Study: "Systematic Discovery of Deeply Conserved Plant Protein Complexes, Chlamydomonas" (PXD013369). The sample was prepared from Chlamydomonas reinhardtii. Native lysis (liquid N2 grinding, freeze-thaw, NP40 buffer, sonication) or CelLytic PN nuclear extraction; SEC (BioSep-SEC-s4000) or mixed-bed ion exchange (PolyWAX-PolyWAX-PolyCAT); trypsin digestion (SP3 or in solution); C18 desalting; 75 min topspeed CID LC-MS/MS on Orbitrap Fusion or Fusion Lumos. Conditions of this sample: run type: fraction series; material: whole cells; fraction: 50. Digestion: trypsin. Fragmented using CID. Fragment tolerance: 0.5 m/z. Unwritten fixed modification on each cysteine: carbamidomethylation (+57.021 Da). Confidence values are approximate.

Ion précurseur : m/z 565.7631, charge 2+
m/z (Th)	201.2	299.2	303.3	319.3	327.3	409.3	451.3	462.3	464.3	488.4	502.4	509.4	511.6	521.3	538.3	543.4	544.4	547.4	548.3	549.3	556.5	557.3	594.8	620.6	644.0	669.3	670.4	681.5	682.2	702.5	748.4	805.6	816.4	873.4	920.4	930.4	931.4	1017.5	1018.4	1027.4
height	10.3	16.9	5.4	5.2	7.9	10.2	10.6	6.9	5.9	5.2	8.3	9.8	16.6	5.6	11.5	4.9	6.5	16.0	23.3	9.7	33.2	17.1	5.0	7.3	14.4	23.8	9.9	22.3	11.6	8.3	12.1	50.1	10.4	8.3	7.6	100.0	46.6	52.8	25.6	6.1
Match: ISGGFMEFDK (prob. 99%)
Species: Chlamydomonas reinhardtii; Order not fixed by the main ion series: F8-K10
Identified fragments: 201.2 b2; 409.3 y3; 462.3 b5; 509.4 y9^2; 521.3 y4-NH3; 538.3 y4; 556.5 precursor-H2O^2; 669.3 y5; 670.4 y5 isotope; 816.4 y6; 873.4 y7; 930.4 y8; 931.4 y8 isotope; 1017.5 y9; 1018.4 y9 isotope